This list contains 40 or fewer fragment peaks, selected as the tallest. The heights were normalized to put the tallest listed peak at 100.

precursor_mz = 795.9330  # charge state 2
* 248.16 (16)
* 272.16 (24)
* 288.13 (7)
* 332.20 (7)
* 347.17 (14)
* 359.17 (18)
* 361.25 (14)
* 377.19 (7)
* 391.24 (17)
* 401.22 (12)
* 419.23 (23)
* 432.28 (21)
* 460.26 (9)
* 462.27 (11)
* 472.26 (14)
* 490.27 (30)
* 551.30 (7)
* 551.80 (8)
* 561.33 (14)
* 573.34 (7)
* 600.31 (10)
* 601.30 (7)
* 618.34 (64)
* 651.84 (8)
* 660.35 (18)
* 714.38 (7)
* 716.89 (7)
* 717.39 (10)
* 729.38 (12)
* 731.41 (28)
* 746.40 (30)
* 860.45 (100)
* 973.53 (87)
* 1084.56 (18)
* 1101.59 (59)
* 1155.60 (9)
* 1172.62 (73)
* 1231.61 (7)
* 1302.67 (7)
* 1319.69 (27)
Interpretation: SALFAQLNQGEAITK
Estimated confidence: 0.99
Modifications: none | Mass error: +6.4 ppm | Matched intensity: 93% | Protein match: Adenylyl cyclase-associated protein 2 (CAP2, P40123) | Position in protein: 261-275 | Organism: Homo sapiens | Observed mass: 1589.851 Da
Ion assignments:
y(2) 248.16
b(3) 272.16
internal ALF 332.20
internal FAQ 347.17
y(3) 361.25
b(4)-18 401.22
b(4) 419.23
y(4) 432.28
internal LFAQ 460.26
a(5) 462.27
b(5)-18 472.26
b(5) 490.27
y(10)(2+) 551.30
y(10)(2+) iso1 551.80
y(5) 561.33
b(6)-18 600.31
b(6)-17 601.30
y(6) 618.34
y(12)-17(2+) 651.84
y(12)(2+) 660.35
b(7)-17 714.38
y(13)(2+) 716.89
y(13)(2+) iso1 717.39
y(7)-17 729.38
b(7) 731.41
y(7) 746.40
y(8) 860.45
b(9) 973.53
y(10)-17 1084.56
y(10) 1101.59
y(11)-17 1155.60
y(11) 1172.62
y(12)-17 1302.67
y(12) 1319.69

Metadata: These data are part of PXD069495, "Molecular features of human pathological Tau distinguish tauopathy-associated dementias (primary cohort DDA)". The sample derives from Homo sapiens. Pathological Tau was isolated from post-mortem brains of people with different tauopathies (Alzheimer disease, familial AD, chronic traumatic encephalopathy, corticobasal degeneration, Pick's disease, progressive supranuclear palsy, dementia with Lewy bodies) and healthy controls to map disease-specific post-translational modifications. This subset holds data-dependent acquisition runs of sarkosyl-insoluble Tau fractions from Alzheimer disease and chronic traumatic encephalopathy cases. Recorded for this sample: material: cerebral cortex; clinical group: Alzheimer disease; extract: sarkosyl-insoluble fraction. The peptides come from proteins digested with trypsin. Spectra were acquired on timsTOF Pro.